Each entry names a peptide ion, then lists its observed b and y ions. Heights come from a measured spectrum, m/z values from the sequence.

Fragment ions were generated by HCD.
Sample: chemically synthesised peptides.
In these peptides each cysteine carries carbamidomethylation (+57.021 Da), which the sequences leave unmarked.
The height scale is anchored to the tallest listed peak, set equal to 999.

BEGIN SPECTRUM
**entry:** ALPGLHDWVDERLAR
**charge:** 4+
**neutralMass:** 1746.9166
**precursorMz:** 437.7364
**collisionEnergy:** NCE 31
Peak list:
322.696   999 y5^2+
521.939   490 y13^3+
522.783   240 y8^2+
580.296   210 y9^2+
648.826   180 y10^2+
489.588   130 y12^3+
733.879   130 y12^2+
432.886   120 y10^3+
185.128   90 b2
429.743   70 y7^2+
258.174   60 y4^2+
175.119   50 y1
380.209   40 y6^2+
470.581   40 y11^3+
705.368   40 y11^2+
359.240   30 y3
644.384   20 y5
246.156   10 y2
END SPECTRUM

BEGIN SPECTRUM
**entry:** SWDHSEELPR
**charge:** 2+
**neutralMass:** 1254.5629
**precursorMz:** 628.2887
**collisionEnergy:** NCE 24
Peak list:
491.733   999 y8^2+
434.220   729 y7^2+
730.373   490 y6
982.459   450 y8
867.432   350 y7
385.256   300 y3
274.119   210 b2
526.204   130 b4
272.172   120 y2
643.341   120 y5
175.119   110 y1
871.322   100 b7
984.406   90 b8
514.298   80 y4
END SPECTRUM

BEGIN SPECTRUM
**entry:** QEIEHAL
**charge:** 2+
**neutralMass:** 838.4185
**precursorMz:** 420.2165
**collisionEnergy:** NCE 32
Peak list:
340.198   999 y3
469.241   836 y4
582.325   571 y5
132.102   469 y1
203.139   387 y2
354.669   306 b6^2+
291.666   184 y5^2+
258.108   102 b2
711.367   102 y6
319.151   61 b5^2+
371.193   61 b3
END SPECTRUM

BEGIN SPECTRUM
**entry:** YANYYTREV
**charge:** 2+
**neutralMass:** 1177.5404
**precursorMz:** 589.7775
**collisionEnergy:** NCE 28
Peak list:
944.447   999 y7
667.341   919 y5
830.404   559 y6
504.278   450 y4
1015.484   360 y8
349.151   330 b3
235.108   310 b2
403.230   80 y3
512.214   70 b4
472.727   30 y7^2+
932.426   30 b7
118.086   20 y1
415.706   20 y6^2+
531.238   20 b8^2+
1061.469   20 b8
675.277   10 b5
END SPECTRUM

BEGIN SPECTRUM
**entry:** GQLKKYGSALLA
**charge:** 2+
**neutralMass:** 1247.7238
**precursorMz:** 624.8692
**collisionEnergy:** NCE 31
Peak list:
523.803   999 b10^2+
580.345   729 b11^2+
203.139   529 y2
1046.599   480 b10
299.171   210 b3
933.515   210 b9
467.261   190 b9^2+
186.087   160 b2
862.478   160 b8
718.425   140 b6
775.446   100 b7
822.472   80 y8
555.361   70 b5
950.567   70 y9
431.743   40 b8^2+
596.358   30 y11^2+
316.223   20 y3
388.227   20 b7^2+
427.266   20 b4
474.292   20 y5
END SPECTRUM

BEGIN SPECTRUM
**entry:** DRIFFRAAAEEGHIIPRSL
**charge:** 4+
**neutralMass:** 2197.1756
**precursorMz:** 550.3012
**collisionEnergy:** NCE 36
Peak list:
682.341   999 b12^2+
110.071   835 imm H
472.288   819 y4
585.372   655 y5
500.916   540 b13^3+
750.871   442 b13^2+
698.456   410 y6
653.831   279 b11^2+
589.309   164 b10^2+
446.772   131 y8^2+
418.261   115 y7^2+
132.102   98 y1
538.611   98 b14^3+
576.306   65 b15^3+
511.293   49 y9^2+
532.288   49 b4
272.135   33 b2
524.788   33 b9^2+
575.814   33 y10^2+
605.328   33 y16^3+
611.333   33 y11^2+
643.023   33 y17^3+
807.413   33 b14^2+
219.134   16 y2
375.235   16 y3
679.356   16 b5
863.955   16 b15^2+
END SPECTRUM

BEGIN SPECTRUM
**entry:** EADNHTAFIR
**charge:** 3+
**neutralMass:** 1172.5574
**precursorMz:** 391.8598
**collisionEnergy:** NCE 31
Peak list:
607.356   999 y5
435.271   769 y3
175.119   699 y1
506.309   679 y4
288.203   400 y2
372.711   270 y6^2+
487.246   230 y8^2+
429.733   140 y7^2+
744.415   140 y6
218.139   60 y3^2+
522.765   60 y9^2+
201.087   30 b2
END SPECTRUM

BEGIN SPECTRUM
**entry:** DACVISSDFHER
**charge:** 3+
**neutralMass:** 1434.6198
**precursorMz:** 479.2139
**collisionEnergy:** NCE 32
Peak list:
877.380   999 y7
439.194   470 y7^2+
588.289   310 y4
790.348   300 y6
347.102   270 b3
990.464   270 y8
187.071   240 b2
495.736   230 y8^2+
175.119   200 y1
395.678   190 y6^2+
441.220   170 y3
703.316   160 y5
294.648   130 y4^2+
304.162   110 y2
221.114   50 y3^2+
352.162   50 y5^2+
545.270   30 y9^2+
446.170   20 b4
1089.532   10 y9
END SPECTRUM